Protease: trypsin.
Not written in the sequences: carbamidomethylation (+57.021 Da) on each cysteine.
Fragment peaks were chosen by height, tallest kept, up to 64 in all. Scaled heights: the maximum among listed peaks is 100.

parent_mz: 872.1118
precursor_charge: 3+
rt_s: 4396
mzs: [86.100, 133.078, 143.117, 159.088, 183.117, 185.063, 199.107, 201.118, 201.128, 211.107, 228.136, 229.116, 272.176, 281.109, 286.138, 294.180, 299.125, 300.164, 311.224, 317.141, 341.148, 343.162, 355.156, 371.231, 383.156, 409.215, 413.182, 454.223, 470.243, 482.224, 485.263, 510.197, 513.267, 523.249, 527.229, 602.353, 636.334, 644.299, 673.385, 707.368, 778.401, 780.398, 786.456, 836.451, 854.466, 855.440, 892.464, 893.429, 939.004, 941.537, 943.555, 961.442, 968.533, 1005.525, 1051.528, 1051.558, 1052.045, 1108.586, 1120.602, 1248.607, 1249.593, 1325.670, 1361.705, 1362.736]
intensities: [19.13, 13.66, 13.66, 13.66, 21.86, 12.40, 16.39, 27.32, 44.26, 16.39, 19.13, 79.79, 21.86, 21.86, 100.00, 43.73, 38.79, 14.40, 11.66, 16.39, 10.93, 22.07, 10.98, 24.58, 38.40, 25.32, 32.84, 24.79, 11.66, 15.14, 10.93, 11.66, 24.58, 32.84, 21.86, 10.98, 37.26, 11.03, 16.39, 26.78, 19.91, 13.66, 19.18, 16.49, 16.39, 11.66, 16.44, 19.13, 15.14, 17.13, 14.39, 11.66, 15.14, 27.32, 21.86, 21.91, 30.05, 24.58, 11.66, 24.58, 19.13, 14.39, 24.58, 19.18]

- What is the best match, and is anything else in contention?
  DLGINPEWISKIENLNAALNDFK, 0.99

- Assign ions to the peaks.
  286.138,b3
229.116,b2
294.180,y2
636.334,y5
413.182,internal-PEW
523.249,y4
1005.525,y9
707.368,y6
409.215,y3
513.267,b5
1108.586,y19++
1248.607,y11
1361.705,y12
343.162,internal-LND
1051.558,y18++
778.401,y7
836.451,y15-H2O++
892.464,y8
211.107,b2-H2O
780.398,y14-NH3++

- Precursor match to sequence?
  By calculation the m/z is 872.1219, which means an error of -11.6 ppm.

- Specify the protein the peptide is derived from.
  Cag pathogenicity island protein CagA (CagA, A0A097ZNM1, Helicobacter pylori), residues 733 to 755.

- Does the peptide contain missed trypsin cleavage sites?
  No cut occurred after K11, so the count is 1.